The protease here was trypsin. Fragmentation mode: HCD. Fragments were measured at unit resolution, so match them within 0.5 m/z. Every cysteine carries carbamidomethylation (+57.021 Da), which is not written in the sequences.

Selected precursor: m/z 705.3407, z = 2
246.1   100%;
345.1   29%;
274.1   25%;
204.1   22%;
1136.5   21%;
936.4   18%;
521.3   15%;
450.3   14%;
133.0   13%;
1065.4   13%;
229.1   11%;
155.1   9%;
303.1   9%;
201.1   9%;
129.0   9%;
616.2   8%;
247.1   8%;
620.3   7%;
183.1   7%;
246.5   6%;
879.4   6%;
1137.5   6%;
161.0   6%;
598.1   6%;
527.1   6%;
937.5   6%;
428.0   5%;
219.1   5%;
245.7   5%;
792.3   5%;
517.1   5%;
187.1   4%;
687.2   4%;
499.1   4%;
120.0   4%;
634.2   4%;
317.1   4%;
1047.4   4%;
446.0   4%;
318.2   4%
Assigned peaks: no assignments
Peptide call: not identified